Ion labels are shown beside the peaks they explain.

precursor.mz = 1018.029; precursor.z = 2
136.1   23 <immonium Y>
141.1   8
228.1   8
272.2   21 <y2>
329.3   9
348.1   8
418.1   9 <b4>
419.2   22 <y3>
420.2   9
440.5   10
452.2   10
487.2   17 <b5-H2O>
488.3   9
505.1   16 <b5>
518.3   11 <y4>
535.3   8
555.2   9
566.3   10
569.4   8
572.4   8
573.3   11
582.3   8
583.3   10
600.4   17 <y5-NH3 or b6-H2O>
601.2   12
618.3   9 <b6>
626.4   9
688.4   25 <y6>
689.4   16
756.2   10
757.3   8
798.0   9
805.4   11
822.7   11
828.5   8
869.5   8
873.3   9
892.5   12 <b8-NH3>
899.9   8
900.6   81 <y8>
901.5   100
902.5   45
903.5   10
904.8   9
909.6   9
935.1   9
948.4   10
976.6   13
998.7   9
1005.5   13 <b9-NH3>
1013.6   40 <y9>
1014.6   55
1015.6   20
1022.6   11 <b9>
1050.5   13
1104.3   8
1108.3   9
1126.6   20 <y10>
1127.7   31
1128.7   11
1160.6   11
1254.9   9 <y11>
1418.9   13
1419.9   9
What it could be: {"STDNSIYQLLPDAVVFPR": 0.99}
Mods: none
Bond coverage: 11 of 17
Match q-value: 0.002
Observed mass: 2034.043 Da
Cleavage: one end was not made by the enzyme
Order not fixed by the main ion series: S1-N4, P11-D12, A13-V14, P17-R18

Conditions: The proteins had been digested by trypsin. Instrument and fragmentation method: Orbitrap Fusion, HCD. The fragment scans are low resolution (about ±0.5 m/z).